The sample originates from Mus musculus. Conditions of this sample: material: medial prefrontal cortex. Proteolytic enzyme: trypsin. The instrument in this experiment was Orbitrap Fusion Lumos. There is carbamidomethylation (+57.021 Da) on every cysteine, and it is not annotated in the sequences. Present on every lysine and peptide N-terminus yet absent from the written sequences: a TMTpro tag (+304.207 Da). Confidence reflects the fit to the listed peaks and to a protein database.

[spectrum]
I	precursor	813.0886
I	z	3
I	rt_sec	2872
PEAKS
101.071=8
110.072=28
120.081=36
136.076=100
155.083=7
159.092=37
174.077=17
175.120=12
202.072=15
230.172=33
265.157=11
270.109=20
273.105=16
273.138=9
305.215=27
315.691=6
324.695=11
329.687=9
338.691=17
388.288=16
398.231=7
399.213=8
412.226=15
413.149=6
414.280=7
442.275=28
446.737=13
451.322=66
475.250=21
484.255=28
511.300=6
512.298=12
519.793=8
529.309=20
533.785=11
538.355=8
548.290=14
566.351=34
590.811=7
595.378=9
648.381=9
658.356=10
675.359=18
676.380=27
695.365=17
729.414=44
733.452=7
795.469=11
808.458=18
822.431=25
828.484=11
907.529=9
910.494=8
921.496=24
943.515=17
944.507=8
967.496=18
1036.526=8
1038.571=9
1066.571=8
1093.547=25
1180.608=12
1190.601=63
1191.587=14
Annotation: 451.322 [y1 +K], 566.351 [y2 +D], 729.414 [y3 +Y], 828.484 [y4 +V], 943.515 [y5 +D], 442.275 [b1 +H], 529.309 [b2 +S], 265.157 [b2²⁺], 676.380 [b3 +F], 338.691 [b3²⁺], 412.226 [b4²⁺ +F], 967.496 [b6 +SG], 484.255 [b6²⁺], 1066.571 [b7 +V], 533.785 [b7²⁺], 1180.608 [b8 +N], 590.811 [b8²⁺], 511.300 [b2-H2O], 329.687 [b3-H2O²⁺], 446.737 [b5-H2O²⁺], 475.250 [b6-H2O²⁺], 414.280 [a1], 648.381 [a3], 1038.571 [a7], 101.071 [Imm-Q], 110.072 [Imm-H], 120.081 [Imm-F], 136.076 [Imm-Y], 159.092 [Imm-W], 305.215 [intact tag]
Candidates:
1. HSFFSGVNWQDVYDK [99%]
Molecular formula: C101[13C]14H163N23[15N]4O31 | Intensity explained: 58% | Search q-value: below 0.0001 | Organism: Mus musculus | Precursor neutral mass: 2436.244 Da | Residues the ladder does not order: S5-G6, W9-Q10